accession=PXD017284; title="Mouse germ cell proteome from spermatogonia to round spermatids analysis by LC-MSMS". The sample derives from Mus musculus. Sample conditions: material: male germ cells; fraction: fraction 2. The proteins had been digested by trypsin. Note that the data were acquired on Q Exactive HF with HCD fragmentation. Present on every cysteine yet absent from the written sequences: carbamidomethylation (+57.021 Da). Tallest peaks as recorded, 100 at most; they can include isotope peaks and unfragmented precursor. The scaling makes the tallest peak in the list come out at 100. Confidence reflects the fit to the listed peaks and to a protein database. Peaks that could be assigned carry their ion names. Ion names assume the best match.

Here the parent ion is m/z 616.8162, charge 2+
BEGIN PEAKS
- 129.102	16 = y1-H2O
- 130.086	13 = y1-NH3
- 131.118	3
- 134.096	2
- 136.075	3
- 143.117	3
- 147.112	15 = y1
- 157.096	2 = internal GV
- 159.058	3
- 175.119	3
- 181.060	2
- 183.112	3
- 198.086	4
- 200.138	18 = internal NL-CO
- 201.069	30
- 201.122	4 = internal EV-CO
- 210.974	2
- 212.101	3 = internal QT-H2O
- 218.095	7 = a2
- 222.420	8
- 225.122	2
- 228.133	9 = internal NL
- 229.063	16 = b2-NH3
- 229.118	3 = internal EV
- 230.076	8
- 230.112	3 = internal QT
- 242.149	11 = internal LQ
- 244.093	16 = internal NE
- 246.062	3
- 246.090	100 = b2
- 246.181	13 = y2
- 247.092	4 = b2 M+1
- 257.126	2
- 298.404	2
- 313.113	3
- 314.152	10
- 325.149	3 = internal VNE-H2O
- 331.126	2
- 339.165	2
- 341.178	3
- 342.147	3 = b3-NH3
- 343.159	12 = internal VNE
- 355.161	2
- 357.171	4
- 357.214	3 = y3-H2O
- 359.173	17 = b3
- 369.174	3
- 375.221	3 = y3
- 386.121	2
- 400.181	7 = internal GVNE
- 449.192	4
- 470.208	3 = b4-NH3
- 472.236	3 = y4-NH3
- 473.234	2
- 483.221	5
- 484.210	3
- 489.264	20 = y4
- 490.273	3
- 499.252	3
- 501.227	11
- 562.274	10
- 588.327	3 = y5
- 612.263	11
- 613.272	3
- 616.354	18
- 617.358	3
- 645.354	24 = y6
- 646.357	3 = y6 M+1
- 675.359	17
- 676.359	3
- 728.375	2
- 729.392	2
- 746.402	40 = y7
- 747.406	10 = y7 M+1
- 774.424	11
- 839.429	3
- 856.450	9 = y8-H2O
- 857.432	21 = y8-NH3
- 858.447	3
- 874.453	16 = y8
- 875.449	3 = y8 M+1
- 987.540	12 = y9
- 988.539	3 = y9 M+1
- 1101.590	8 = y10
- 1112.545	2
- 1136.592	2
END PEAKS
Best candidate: MNLQTGVNEVK
How sure: 99%
Modifications: none; Theoretical neutral mass: 1231.6231 Da; Precursor mass error: -4.2 ppm; From protein: Nucleotide exchange factor SIL1 (Sil1, Q9EPK6); Position in protein: 93-103; Residues whose order the peaks leave open: none